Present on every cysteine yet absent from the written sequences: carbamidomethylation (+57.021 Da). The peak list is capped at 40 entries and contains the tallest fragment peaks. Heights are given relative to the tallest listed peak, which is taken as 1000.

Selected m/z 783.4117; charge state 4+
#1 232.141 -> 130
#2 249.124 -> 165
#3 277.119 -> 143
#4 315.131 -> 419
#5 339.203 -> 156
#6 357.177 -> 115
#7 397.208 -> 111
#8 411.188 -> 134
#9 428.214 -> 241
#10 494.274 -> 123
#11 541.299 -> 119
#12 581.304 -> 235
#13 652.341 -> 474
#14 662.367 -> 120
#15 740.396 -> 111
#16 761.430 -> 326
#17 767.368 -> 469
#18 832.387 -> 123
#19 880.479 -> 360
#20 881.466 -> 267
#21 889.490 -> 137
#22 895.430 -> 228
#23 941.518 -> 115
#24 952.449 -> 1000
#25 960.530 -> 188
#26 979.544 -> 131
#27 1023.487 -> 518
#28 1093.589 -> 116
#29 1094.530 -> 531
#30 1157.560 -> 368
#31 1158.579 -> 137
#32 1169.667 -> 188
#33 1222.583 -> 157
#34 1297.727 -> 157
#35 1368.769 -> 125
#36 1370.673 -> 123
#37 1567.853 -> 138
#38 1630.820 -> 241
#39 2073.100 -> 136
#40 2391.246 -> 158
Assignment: ANELLAGAPGVALSHVPTPLQAAGQDASYVGR
Confidence: very likely
Other candidates: none
Modifications: none | Formula: C137H220N40O44 | Matched intensity: 62% | Cleavages seen: 15 of 31 | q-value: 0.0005 | Protein: Aspartate-semialdehyde dehydrogenase (asd2, A0ABY3Z7M0) | Species: Streptomyces rimosus | Measured neutral mass: 3129.618 Da | Residues whose order the peaks leave open: A1-E3, A6-A8, P9-V16, P17-L20, Y29-V30, G31-R32
Assignments:
#1 232.141 -> 130 "y2"
#2 249.124 -> 165 "?"
#3 277.119 -> 143 "?"
#4 315.131 -> 419 "b3"
#5 339.203 -> 156 "internal PLQ"
#6 357.177 -> 115 "internal NEL"
#7 397.208 -> 111 "?"
#8 411.188 -> 134 "b4-NH3"
#9 428.214 -> 241 "b4"
#10 494.274 -> 123 "y4"
#11 541.299 -> 119 "b5"
#12 581.304 -> 235 "y5"
#13 652.341 -> 474 "y6"
#14 662.367 -> 120 "?"
#15 740.396 -> 111 "b8"
#16 761.430 -> 326 "?"
#17 767.368 -> 469 "y7"
#18 832.387 -> 123 "?"
#19 880.479 -> 360 "?"
#20 881.466 -> 267 "?"
#21 889.490 -> 137 "b19-H2O^2"
#22 895.430 -> 228 "y8"
#23 941.518 -> 115 "?"
#24 952.449 -> 1000 "y9"
#25 960.530 -> 188 "?"
#26 979.544 -> 131 "?"
#27 1023.487 -> 518 "y10"
#28 1093.589 -> 116 "?"
#29 1094.530 -> 531 "y11"
#30 1157.560 -> 368 "?"
#31 1158.579 -> 137 "?"
#32 1169.667 -> 188 "?"
#33 1222.583 -> 157 "y12"
#34 1297.727 -> 157 "?"
#35 1368.769 -> 125 "?"
#36 1370.673 -> 123 "?"
#37 1567.853 -> 138 "?"
#38 1630.820 -> 241 "y16"
#39 2073.100 -> 136 "?"
#40 2391.246 -> 158 "y24"

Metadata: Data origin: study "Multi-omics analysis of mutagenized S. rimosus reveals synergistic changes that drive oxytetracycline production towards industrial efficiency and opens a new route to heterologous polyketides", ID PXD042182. The sample derives from Streptomyces rimosus subsp. rimosus. Sample conditions: material: cells. Peptides were produced with trypsin as the protease. Acquisition instrument: Q Exactive HF. These are deconvoluted peaks, so an ion of higher charge, the precursor included, can appear at its 1+ m/z.